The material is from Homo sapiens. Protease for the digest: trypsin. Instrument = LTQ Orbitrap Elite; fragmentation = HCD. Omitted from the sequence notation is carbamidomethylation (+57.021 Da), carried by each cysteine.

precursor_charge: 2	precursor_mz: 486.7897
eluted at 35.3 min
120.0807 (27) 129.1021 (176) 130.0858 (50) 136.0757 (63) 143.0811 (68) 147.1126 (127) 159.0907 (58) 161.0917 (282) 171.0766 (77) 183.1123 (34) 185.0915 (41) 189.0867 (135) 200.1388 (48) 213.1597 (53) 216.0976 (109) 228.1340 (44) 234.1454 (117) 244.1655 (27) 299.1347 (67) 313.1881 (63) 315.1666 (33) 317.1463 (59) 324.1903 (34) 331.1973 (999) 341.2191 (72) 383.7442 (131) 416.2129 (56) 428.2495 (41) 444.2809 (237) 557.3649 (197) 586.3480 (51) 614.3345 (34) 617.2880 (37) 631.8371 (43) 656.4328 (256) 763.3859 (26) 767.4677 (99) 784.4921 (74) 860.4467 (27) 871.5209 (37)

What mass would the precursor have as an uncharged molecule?
971.565 Da [(m/z − 1.00728) × 2].

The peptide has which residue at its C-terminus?
That is lysine (K).

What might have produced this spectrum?
TSQVLLPSK, 99%

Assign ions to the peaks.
{"129.1021": "y1-H2O+", "130.0858": "y1-NH3+", "147.1126": "y1+", "161.0917": "a2+", "171.0766": "b2-H2O+", "185.0915": "int PS", "189.0867": "b2+", "200.1388": "int QV-CO", "213.1597": "int VL", "216.0976": "int SQ", "228.1340": "int QV", "234.1454": "y2+", "299.1347": "b3-H2O+", "313.1881": "y3-H2O+", "315.1666": "int SQV", "317.1463": "b3+", "331.1973": "y3+", "341.2191": "int QVL", "383.7442": "y7-H2O++", "416.2129": "b4+", "428.2495": "int SQVL", "444.2809": "y4+", "557.3649": "y5+", "656.4328": "y6+", "767.4677": "y7-NH3+", "784.4921": "y7+", "871.5209": "y8+"}

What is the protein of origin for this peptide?
Immunoglobulin heavy constant mu (IGHM, P01871), residues 68 to 76; it is shared, with other genes numbering 1.

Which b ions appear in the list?
b2, b3 and b4.